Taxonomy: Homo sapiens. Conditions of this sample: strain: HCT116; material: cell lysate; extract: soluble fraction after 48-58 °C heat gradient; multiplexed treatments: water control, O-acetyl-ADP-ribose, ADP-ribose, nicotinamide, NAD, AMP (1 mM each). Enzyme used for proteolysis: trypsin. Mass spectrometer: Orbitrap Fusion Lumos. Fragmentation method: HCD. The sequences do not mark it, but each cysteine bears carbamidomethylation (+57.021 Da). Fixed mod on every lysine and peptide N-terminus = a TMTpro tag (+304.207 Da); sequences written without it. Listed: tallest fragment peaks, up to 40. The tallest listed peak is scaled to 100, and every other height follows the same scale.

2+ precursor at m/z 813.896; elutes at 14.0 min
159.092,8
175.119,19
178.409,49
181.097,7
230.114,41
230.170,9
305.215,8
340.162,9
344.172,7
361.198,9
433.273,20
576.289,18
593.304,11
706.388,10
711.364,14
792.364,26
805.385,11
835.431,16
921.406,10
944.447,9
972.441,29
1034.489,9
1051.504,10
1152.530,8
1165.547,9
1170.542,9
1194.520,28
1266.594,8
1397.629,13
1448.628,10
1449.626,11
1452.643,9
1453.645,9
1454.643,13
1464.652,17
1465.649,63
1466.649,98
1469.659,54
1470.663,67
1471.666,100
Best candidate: QCIESENTWR
Match probability: 99%
Intensity explained: 27% | Cleavages seen: 8 of 9 | Protein's organism: Homo sapiens | Measured neutral mass: 1625.777 Da
Fragment assignments:
y1: 175.12
y2: 361.20
y4: 576.29
y6: 792.36
y7: 921.41
y8: 1034.49
y9: 1194.52
b1: 433.27
b2: 593.30
b3: 706.39
b4: 835.43
b6: 1051.50
b7: 1165.55
b8: 1266.59
y2-17: 344.17
precursor-17^2: 805.39
imm W: 159.09
whole tag: 305.22